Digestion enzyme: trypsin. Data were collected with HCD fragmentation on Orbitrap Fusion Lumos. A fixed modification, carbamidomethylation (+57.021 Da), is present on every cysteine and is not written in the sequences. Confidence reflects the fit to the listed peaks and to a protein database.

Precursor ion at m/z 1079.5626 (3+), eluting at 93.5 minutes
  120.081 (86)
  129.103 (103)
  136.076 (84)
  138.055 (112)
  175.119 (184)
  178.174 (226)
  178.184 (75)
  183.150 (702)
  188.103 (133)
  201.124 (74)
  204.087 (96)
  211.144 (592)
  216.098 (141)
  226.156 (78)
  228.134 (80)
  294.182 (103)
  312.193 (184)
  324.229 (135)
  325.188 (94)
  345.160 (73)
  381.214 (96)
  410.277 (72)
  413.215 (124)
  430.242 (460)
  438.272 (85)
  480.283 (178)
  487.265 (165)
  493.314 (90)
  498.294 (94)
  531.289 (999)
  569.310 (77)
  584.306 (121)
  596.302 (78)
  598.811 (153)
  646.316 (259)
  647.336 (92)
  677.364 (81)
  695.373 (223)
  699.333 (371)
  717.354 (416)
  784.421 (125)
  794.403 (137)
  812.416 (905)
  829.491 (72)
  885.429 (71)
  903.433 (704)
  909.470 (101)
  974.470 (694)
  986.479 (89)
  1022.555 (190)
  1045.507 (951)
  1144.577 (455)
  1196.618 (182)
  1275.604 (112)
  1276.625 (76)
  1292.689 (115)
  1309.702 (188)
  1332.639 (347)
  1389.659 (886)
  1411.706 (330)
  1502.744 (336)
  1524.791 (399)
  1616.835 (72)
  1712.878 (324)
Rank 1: NTPITSVPKTEGADIPIIGGMVAAWADTPSAR
Confidence: confident
Next best: none close
Mods: none
Molecular formula: C142H230N38O46S
Share of listed intensity explained: 71%
Cleavages seen: 15 of 31
Residues whose order the peaks leave open: N1-T2, P3-D14, P16-I17, G20-M21, P29-A31
Interpreted peaks:
| m/z | ion |
|---|---|
| 175.119 | y1 |
| 430.242 | y4 |
| 531.289 | y5 |
| 646.316 | y6 |
| 717.354 | y7 |
| 903.433 | y8 |
| 974.470 | y9 |
| 1045.507 | y10 |
| 1144.577 | y11 |
| 1332.639 | y13 |
| 1389.659 | y14 |
| 1502.744 | y15 |
| 1712.878 | y17 |
| 216.098 | b2 |
| 1411.706 | b14 |
| 1524.791 | b15 |
| 413.215 | y4-NH3 |
| 885.429 | y8-H2O |
| 596.302 | b6-H2O |
| 695.373 | b7-H2O |
| 1022.555 | b10-NH3 |
| 188.103 | a2 |
| 183.150 | internal PI-CO |
| 211.144 | internal PI |
| 226.156 | internal PK |
| 228.134 | internal IGG |
| 294.182 | internal TPI-H2O |
| 312.193 | internal TPI |
| 324.229 | internal IPI |
| 345.160 | internal GGMV |
| 438.272 | internal PIIGG |
| 498.294 | internal PITSV |
| 569.310 | internal PIIGGM |
| 584.306 | internal PKTEGA |